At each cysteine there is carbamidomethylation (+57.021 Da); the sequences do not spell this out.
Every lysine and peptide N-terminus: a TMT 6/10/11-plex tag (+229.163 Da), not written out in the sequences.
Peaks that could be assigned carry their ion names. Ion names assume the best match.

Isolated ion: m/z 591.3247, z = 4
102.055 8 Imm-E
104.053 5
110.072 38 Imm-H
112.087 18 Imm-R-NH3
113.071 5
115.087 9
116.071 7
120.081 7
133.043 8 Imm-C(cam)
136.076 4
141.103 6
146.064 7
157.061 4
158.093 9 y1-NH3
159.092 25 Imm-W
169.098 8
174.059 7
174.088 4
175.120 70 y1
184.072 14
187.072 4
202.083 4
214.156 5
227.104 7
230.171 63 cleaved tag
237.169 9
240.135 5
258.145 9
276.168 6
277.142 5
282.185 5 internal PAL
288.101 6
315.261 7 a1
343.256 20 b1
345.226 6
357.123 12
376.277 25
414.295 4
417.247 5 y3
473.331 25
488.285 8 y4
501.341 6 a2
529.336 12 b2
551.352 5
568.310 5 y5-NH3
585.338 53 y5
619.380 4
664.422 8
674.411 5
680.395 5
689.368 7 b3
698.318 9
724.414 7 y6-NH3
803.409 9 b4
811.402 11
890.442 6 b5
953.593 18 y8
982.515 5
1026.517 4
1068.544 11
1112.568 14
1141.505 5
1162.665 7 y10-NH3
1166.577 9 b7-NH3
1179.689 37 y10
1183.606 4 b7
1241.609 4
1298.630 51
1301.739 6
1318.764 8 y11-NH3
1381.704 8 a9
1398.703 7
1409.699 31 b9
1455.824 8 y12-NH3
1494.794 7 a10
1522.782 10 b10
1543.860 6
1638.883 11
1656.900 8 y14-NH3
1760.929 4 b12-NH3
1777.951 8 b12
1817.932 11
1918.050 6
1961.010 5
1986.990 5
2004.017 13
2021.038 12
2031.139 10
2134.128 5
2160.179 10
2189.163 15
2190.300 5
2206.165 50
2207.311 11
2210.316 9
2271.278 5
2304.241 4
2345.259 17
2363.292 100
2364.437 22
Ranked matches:
1. LWCNSHRPELVRPALER	very high, 99%
Mods: only the fixed ones | Chemical formula: C101[13C]4H169N32[15N]O27S | Share of listed intensity explained: 44% | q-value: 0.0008 | Neutral mass: 2361.270 Da

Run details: Species of origin: Homo sapiens. Experimental condition: strain: iPSC line with NKX2-1 GFP and SFTPC tdTomato reporters; material: iPSC-derived alveolar epithelial type 2 cells; genotype: doxycycline-inducible KRAS G12D in AAVS1; extract: whole proteome; tmt mix: doxycycline vs vehicle. The sample was digested using trypsin. The peptides were measured on Q Exactive HF-X. The software merged each recognised isotope cluster into one peak at charge 1.